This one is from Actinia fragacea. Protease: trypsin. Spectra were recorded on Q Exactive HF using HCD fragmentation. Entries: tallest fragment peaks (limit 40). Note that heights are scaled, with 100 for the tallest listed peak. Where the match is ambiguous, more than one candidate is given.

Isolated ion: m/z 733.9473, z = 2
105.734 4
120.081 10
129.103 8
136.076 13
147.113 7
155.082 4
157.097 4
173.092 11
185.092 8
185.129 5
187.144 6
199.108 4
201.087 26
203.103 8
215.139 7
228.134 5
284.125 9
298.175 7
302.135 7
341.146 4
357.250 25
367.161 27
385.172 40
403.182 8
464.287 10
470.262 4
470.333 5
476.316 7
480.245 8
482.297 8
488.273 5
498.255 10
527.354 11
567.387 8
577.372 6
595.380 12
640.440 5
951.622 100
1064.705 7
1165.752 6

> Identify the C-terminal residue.
Lysine (K)

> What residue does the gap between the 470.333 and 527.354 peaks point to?
Gap of 57.021 observed, consistent with residue mass 57.021 for glycine (G).

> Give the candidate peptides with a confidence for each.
{"AETTIPTILGLPLK": "99%"}

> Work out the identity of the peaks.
{"y1": 147.113, "y3": 357.250, "y4": 470.333, "y5": 527.354, "y6": 640.440, "y9": 951.622, "y9++": 476.316, "y10": 1064.705, "y11": 1165.752, "b2": 201.087, "b3": 302.135, "b4": 403.182, "y1-H2O": 129.103, "b3-H2O": 284.125, "b4-H2O": 385.172, "b5-H2O": 498.255, "a2": 173.092, "internal TT-H2O": 185.092, "internal TI-CO": 187.144, "internal PT": 199.108, "internal TT": 203.103, "internal TI": 215.139, "internal PTILG": 482.297, "internal PTILGL": 595.380}

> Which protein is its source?
Uncharacterized protein LOC116300680 isoform X1 (LOC116300680, A0A6P8IFD1, Actinia tenebrosa), residues 825 to 838.

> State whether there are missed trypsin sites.
No site was missed.